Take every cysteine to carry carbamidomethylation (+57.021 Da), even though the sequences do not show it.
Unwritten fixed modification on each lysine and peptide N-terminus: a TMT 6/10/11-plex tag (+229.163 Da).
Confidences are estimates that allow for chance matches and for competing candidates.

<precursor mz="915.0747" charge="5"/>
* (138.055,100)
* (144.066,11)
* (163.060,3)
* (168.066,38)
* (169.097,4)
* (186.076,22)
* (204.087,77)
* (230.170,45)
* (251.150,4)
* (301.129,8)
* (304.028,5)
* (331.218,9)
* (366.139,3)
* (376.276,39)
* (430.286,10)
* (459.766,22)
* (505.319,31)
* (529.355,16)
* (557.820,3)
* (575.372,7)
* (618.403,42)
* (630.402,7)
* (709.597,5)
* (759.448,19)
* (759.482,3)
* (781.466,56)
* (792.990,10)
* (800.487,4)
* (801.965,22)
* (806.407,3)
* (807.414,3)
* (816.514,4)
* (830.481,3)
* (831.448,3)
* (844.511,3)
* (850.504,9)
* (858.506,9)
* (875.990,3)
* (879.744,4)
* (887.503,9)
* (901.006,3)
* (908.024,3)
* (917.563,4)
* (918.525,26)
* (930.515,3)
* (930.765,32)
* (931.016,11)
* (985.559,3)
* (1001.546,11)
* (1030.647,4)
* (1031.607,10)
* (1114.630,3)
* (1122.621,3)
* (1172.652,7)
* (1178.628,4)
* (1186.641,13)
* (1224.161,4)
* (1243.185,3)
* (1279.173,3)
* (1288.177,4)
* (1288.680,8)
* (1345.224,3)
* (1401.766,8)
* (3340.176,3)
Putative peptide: TVVTEAGNLLKDN[+1054.3700]ATQEEILHYLEK isolated at M+1 0.90
Chemical formula: C188[13C]12H328N37[15N]3O79 | Monoisotopic mass: 4569.3192 Da | From protein: Prosaposin (Psap, Q61207) | Protein positions: 68-92 | Species: Mus musculus | Precursor neutral mass: 4570.337 Da (M+1 peak)
Peaks accounted for: y1+ +K at 376.276, y2+ +E at 505.319, y3+ +L at 618.403, y4+ +Y at 781.466, y5+ +H at 918.525, y5++ at 459.766, y6+ +L at 1031.607, b1+ +T at 331.218, b2+ +V at 430.286, b3+ +V at 529.355, b4+ +T at 630.402, b5+ +E at 759.448, b6+ +A at 830.481, b7+ +G at 887.503, b8+ +N at 1001.546, b9+ +L at 1114.630, b11++ +LK at 792.990, b12++ +D at 850.504, b18++ at 1186.641, b19++ +I at 1243.185, HexNAc fragment at 138.055, HexNAc fragment at 144.066, HexNAc-2H2O at 168.066, HexNAc-H2O at 186.076, HexNAc at 204.087, HexHexNAc at 366.139, Y0++++ at 879.744, Y1++++ at 930.515, Y0+++ at 1172.652, internal LH at 251.150, internal HY at 301.129, tag ion at 230.170, Y1++++ isotope at 930.765, Y1++++ 2nd isotope at 931.016

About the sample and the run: Organism(s): Mus musculus. The sample: material: liver. The peptides result from digestion with trypsin. The spectra were recorded on Q Exactive HF.